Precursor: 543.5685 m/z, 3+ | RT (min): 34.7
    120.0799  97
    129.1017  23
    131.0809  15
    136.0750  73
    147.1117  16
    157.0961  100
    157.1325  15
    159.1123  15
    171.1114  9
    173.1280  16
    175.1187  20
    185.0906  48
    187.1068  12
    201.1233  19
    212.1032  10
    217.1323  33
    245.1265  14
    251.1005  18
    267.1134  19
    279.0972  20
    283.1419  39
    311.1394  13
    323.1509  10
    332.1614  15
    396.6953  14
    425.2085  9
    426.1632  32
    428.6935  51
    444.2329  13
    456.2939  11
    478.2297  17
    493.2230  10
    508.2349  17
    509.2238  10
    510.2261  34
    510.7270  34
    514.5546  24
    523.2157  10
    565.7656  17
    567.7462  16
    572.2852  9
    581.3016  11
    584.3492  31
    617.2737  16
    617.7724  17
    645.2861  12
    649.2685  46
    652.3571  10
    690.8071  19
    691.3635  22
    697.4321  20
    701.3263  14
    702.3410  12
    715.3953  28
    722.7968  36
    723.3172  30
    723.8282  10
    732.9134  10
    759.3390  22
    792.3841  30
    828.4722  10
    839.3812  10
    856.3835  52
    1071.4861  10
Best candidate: SPFYDYPNHM(ox)WR
Confidence in the match: 0.99
Molecular formula: C76H97N19O20S
Calculated mass: 1627.6878 Da
Precursor error: -2.5 ppm
Share of listed intensity explained: 69%
Backbone bonds with an ion: 10 of 11
Source protein: DnaJ homolog subfamily C member 10 (dnj-27, Q9XWE1)
Protein positions: 644-655
Taxon: Caenorhabditis elegans
Neutral mass: 1627.684 Da
Order not shown by the fragments: M10-W11
Ion assignments:
    120.0799  97 (imm F)
    129.1017  23 (?)
    131.0809  15 (?)
    136.0750  73 (imm Y)
    147.1117  16 (?)
    157.0961  100 (a2)
    157.1325  15 (?)
    159.1123  15 (?)
    171.1114  9 (?)
    173.1280  16 (?)
    175.1187  20 (y1)
    185.0906  48 (b2)
    187.1068  12 (?)
    201.1233  19 (?)
    212.1032  10 (internal-PN)
    217.1323  33 (internal-PF-CO)
    245.1265  14 (internal-PF)
    251.1005  18 (internal-YD-CO)
    267.1134  19 (?)
    279.0972  20 (internal-YD)
    283.1419  39 (internal-FY-CO)
    311.1394  13 (internal-FY)
    323.1509  10 (y4^2)
    332.1614  15 (b3)
    396.6953  14 (y6-CH4SO^2)
    425.2085  9 (?)
    426.1632  32 (internal-FYD)
    428.6935  51 (y6^2)
    444.2329  13 (y3-CH4SO)
    456.2939  11 (?)
    478.2297  17 (y7-CH4SO^2)
    493.2230  10 (?)
    508.2349  17 (y3)
    509.2238  10 (?)
    510.2261  34 (y7^2)
    510.7270  34 (y7^2+i)
    514.5546  24 (y11^3)
    523.2157  10 (internal-PFYD)
    565.7656  17 (?)
    567.7462  16 (y8^2)
    572.2852  9 (?)
    581.3016  11 (?)
    584.3492  31 (?)
    617.2737  16 (y9-CH4SO^2)
    617.7724  17 (y9-CH4SO^2+i)
    645.2861  12 (y4)
    649.2685  46 (y9^2)
    652.3571  10 (?)
    690.8071  19 (y10-CH4SO^2)
    691.3635  22 (?)
    697.4321  20 (?)
    701.3263  14 (?)
    702.3410  12 (?)
    715.3953  28 (?)
    722.7968  36 (y10^2)
    723.3172  30 (?)
    723.8282  10 (?)
    732.9134  10 (?)
    759.3390  22 (y5)
    792.3841  30 (y6-CH4SO)
    828.4722  10 (?)
    839.3812  10 (?)
    856.3835  52 (y6)
    1071.4861  10 (?)

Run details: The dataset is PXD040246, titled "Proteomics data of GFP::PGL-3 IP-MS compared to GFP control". Sampled organism(s): Caenorhabditis elegans. Sample conditions: material: embryos; treatment: heat stress (26 °C); extract: GFP-Trap immunoprecipitation. The enzyme used for digestion was trypsin. The instrument in this experiment was Orbitrap Exploris 480; ions were fragmented by HCD.